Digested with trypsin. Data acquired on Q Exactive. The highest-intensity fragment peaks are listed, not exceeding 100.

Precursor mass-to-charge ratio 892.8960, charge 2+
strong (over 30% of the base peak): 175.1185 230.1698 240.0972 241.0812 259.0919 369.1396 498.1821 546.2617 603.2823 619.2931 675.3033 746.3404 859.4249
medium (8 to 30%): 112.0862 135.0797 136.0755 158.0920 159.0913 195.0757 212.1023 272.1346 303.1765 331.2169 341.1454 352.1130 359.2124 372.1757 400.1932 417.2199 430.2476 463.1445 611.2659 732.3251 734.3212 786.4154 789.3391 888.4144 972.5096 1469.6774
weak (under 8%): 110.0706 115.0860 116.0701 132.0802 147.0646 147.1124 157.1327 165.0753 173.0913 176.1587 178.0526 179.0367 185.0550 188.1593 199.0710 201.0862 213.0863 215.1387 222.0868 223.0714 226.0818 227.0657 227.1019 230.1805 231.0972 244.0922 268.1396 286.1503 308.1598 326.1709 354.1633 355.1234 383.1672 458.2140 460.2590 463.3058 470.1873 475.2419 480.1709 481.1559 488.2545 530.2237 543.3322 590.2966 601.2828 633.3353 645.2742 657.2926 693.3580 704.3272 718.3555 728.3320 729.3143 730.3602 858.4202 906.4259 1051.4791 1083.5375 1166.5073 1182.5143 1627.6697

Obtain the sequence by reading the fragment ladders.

Precursor (2+) at m/z 892.8960: neutral mass 1783.777 Da.

y ladder from the C-terminus, baseline water + proton = 19.018:
y1 175.1185: +156.1007 = R
y 475.2419: +300.1234 = a gap, perhaps H + Y, or N + W
y 619.2931: +144.0512 = a gap, perhaps G + S
y 734.3212: +115.0281 = maybe D
y 1182.5143: +448.1931 = an open gap
Final y -> MH+: 602.27 = an open gap

b series, reading in from the N-terminus, initial value a proton (1.007):
b1 359.2124: +358.2051 = E with the terminal +229.16
b2 488.2545: +129.0421 = E
b3 603.2823: +115.0278 = maybe D
b4 732.3251: +129.0428 = E
b5 789.3391: +57.0140 = G
b6 888.4144: +99.0753 = V
b7 1051.4791: +163.0647 = Y
b8 1166.5073: +115.0282 = maybe D

Result: (+229.16)-EE<115.0278>EGVY<115.0282><144.0512><300.1234>R, incomplete where a mass is shown.

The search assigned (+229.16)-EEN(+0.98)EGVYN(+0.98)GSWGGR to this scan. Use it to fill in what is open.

115.0278: N(+0.98), 115.027 by calculation
115.0282: N(+0.98), 115.027 by calculation
144.0512: GS, 144.053 by calculation
300.1234: WGG, 300.122 by calculation
The whole peptide comes to 1783.785 Da, against 1783.777 measured.

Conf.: 99%
Ions assigned:
175.1185 → y1
475.2419 → y4
619.2931 → y6
734.3212 → y7
1182.5143 → y11
359.2124 → b1
488.2545 → b2
603.2823 → b3
732.3251 → b4
789.3391 → b5
888.4144 → b6
1051.4791 → b7
1166.5073 → b8
158.0920 → y1-17
272.1346 → y3-17
458.2140 → y4-17
601.2828 → y6-18
331.2169 → a1
460.2590 → a2
704.3272 → a4
112.0862 → R-17 immonium
136.0755 → Y immonium
159.0913 → W immonium
230.1698 → intact tag